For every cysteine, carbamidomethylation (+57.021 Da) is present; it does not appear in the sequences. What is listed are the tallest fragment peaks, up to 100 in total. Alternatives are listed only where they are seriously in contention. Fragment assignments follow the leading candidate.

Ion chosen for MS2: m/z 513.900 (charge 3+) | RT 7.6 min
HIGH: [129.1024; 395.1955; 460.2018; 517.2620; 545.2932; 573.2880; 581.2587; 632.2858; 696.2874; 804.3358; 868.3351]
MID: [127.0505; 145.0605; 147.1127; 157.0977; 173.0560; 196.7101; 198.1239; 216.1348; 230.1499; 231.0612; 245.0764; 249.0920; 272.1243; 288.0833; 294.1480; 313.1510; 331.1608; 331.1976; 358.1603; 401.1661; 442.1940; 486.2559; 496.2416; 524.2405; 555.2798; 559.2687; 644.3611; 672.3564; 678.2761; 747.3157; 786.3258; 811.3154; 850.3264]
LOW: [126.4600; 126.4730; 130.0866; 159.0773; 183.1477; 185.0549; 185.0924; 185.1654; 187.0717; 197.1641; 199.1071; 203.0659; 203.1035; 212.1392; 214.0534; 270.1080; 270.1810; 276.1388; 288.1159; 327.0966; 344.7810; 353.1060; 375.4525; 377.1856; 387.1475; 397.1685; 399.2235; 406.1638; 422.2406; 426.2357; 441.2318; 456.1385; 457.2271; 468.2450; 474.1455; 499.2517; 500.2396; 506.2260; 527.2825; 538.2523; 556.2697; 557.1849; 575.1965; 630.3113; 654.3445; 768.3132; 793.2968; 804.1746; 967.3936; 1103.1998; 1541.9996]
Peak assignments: 129.1024 -> y1-H2O, 130.0866 -> y1-NH3, 145.0605 -> int GD-CO, 147.1127 -> y1, 157.0977 -> int VG, 159.0773 -> int GE-CO, 173.0560 -> int GD, 187.0717 -> int GE, 198.1239 -> b2-H2O, 199.1071 -> b2-NH3, 203.0659 -> int DD-CO, 216.1348 -> b2, 230.1499 -> y2-CH4SO, 231.0612 -> int DD, 245.0764 -> int DE, 249.0920 -> int TM[Oxidation], 270.1810 -> int IVG, 272.1243 -> int VGD, 276.1388 -> y2-H2O, 288.0833 -> int GDD, 294.1480 -> y2, 313.1510 -> b3-H2O, 331.1608 -> b3, 331.1976 -> y3-CH4SO, 358.1603 -> int DEI, 377.1856 -> y3-H2O, 395.1955 -> y3, 399.2235 -> int EIVG, 406.1638 -> y7²⁺, 442.1940 -> b4-H2O, 457.2271 -> int DEIV, 460.2018 -> b4, 486.2559 -> int KDEI, 506.2260 -> y4-H2O, 517.2620 -> y5-CH4SO, 524.2405 -> y4, 545.2932 -> a5, 555.2798 -> b5-H2O, 573.2880 -> b5, 581.2587 -> y5, 632.2858 -> y6-CH4SO, 644.3611 -> a6, 654.3445 -> b6-H2O, 672.3564 -> b6, 678.2761 -> y6-H2O, 696.2874 -> y6, 747.3157 -> y7-CH4SO, 793.2968 -> y7-H2O, 804.3358 -> y8-CH4SO, 811.3154 -> y7, 850.3264 -> y8-H2O, 868.3351 -> y8
Best hit: SKDEIVGDDGETM[Oxidation]K, 0.99
PTMs: oxidation on M13 | Elemental formula: C61H102N16O28S | Bonds covered: 12 of 13 | Species: Sordaria macrospora

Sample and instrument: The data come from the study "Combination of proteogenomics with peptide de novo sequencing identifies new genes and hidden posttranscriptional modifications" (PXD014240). Sampled organism(s): Sordaria macrospora. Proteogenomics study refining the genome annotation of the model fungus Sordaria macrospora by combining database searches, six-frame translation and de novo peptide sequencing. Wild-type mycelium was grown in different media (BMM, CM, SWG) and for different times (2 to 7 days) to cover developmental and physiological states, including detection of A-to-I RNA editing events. Sample conditions: strain: R19027 (wild type); genotype: wild type; genome: PRJNA391581; material: mycelium; time: 7 days; medium: BMM liquid medium; method: trypsin digestion, pH 8. enzyme=trypsin.